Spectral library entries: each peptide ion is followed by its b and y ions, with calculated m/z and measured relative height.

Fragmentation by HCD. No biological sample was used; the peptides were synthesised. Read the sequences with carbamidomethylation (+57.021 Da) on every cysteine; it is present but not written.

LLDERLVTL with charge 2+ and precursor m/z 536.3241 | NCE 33
132.102(12) y1
227.175(13) b2
233.150(32) y2
314.177(1) b5(2+)
342.202(2) b3
370.719(1) b6(2+)
601.403(5) y5
627.346(10) b5
730.446(25) y6
740.430(15) b6
839.499(29) b7
845.473(100) y7
940.546(9) b8
958.557(25) y8

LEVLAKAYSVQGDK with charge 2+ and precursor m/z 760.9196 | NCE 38
147.113(9) y1
243.134(100) b2
262.140(6) y2
319.161(16) y3
342.202(37) b3
447.220(14) y4
455.286(4) b4
498.261(3) y9(2+)
526.324(2) b5
533.780(2) y10(2+)
546.288(9) y5
590.322(2) y11(2+)
633.320(16) y6
639.856(2) y12(2+)
725.456(3) b7
796.384(16) y7
867.421(25) y8
995.516(13) y9
1066.553(15) y10
1179.637(6) y11
1278.705(2) y12

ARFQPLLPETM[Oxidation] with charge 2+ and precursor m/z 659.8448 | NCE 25
166.053(8) y1
267.101(19) y2
413.750(1) b7(2+)
493.196(81) y4
503.272(11) b4
606.280(7) y5
713.409(9) b6
816.417(6) y7
826.493(100) b7
1052.589(14) b9
1153.636(7) b10

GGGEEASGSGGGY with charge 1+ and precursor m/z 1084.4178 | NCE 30
115.050(4) b2
172.072(8) b3
182.081(10) y1
239.103(17) y2
296.124(16) y3
301.114(21) b4
353.146(29) y4
430.157(27) b5
440.178(31) y5
497.199(41) y6
501.194(26) b6
584.231(100) y7
588.226(32) b7
645.247(19) b8
655.268(44) y8
732.279(23) b9
784.311(7) y9
789.301(15) b10
846.322(13) b11
903.344(7) b12

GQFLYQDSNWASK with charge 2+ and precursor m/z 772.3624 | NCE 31
147.113(19) y1
186.087(100) b2
234.145(18) y2
305.182(16) y3
333.156(79) b3
446.240(11) b4
491.261(10) y4
549.746(5) y9(2+)
605.304(7) y5
609.303(2) b5
692.336(18) y6
807.363(30) y7
935.422(36) y8
1098.485(70) y9
1211.569(25) y10
1358.638(15) y11

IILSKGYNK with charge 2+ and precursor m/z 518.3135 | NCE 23
147.113(4) y1
227.175(54) b2
261.156(2) y2
340.259(7) b3
405.229(42) y7(2+)
427.292(3) b4
461.771(29) y8(2+)
481.241(10) y4
555.386(2) b5
609.336(6) y5
696.367(28) y6
775.471(2) b7
809.452(100) y7
889.514(3) b8
922.536(7) y8

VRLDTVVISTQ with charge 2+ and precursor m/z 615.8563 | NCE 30
147.076(100) y1
248.124(50) y2
335.156(19) y3
342.706(2) b6(2+)
392.240(13) b7(2+)
448.240(7) y4
448.782(3) b8(2+)
484.288(6) b4
492.298(3) b9(2+)
547.309(2) y5
585.336(5) b5
684.404(41) b6
783.472(93) b7
896.556(74) b8
983.588(28) b9
1084.636(18) b10

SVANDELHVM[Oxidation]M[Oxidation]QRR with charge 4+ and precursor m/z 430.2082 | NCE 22
187.108(12) b2
426.713(1) y6(2+)
449.548(2) y10(3+)
487.563(12) y11(3+)
495.242(4) y7(2+)
511.242(100) y12(3+)
544.264(2) y13(3+)
551.784(3) y8(2+)
616.305(4) y9(2+)
673.819(11) y10(2+)
730.840(4) y11(2+)

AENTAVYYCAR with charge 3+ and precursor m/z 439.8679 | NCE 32
175.119(20) y1
201.087(9) b2
246.156(13) y2
285.129(6) y4(2+)
315.130(2) b3
366.660(3) y5(2+)
406.187(70) y3
487.215(3) b5
569.250(100) y4
586.283(11) b6
732.313(71) y5
831.382(9) y6
902.419(2) y7

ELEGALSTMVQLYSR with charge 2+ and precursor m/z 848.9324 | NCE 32
175.119(14) y1
243.134(24) b2
262.151(14) y2
425.214(16) y3
500.235(14) b5
538.298(19) y4
613.319(5) b6
666.357(19) y5
765.425(21) y6
896.466(21) y7
997.514(40) y8
1084.546(100) y9
1197.630(61) y10
1268.667(14) y11
1325.688(27) y12
1454.731(15) y13

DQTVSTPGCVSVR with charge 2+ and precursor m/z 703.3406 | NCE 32
175.119(9) y1
244.093(55) b2
274.187(2) y2
345.140(33) b3
361.219(6) y3
387.700(5) y7(2+)
438.224(2) y8(2+)
444.209(3) b4
460.288(3) y4
531.241(1) b5
620.318(2) y5
677.340(5) y6
774.393(97) y7
875.440(24) y8
962.472(100) y9
1061.541(23) y10
1162.589(19) y11

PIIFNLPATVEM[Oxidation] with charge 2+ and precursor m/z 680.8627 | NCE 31
166.053(100) y1
211.144(37) b2
295.096(51) y2
324.228(28) b3
394.164(12) y3
471.297(11) b4
495.212(8) y4
585.340(43) b5
663.302(52) y6
698.424(73) b6
866.513(11) b8
967.561(11) b9
1066.630(5) b10

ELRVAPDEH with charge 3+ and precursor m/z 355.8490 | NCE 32
156.077(100) y1
249.103(46) y4(2+)
285.119(29) y2
399.235(22) b3
400.146(38) y3
412.206(1) y7(2+)
468.749(1) y8(2+)
497.199(41) y4
498.303(7) b4
569.341(4) b5